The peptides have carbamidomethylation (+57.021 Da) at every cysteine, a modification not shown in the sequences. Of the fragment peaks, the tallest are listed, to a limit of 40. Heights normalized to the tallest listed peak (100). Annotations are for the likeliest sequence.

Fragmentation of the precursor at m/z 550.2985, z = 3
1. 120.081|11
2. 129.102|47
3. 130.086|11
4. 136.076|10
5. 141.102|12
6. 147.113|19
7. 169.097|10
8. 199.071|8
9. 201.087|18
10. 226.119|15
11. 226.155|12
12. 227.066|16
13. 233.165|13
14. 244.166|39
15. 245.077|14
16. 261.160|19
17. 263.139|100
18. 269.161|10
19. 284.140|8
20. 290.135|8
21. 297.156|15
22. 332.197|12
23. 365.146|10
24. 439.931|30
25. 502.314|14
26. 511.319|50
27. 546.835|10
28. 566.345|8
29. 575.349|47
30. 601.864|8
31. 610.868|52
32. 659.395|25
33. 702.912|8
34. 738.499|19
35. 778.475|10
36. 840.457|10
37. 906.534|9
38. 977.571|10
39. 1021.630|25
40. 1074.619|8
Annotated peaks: 147.11 (y1+) | 244.17 (y2+) | 738.50 (y6+) | 1021.63 (y8+) | 511.32 (y8++) | 546.84 (y9++) | 575.35 (y10++) | 610.87 (y11++) | 659.40 (y12++) | 439.93 (y12+++) | 702.91 (y13++) | 245.08 (b2+) | 129.10 (y1-H2O+) | 130.09 (y1-NH3+) | 226.16 (y2-H2O+) | 227.07 (b2-H2O+) | 141.10 (internal-PA-CO) | 169.10 (internal-PA) | 226.12 (internal-PAG) | 284.14 (internal-PW) | 297.16 (internal-PAGA) | 778.48 (internal-PWPRLK)
Putative peptide: EDSPAGAPWPRLKPK (prob. 0.99)
Calculated monoisotopic mass: 1647.8733 Da
Precursor error: +0.2 ppm
Explained intensity: 63%
Precursor neutral mass: 1647.874 Da

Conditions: Conditions of this sample: run type: standard. Fragmentation was carried out by HCD. The sample consists of synthetic peptides.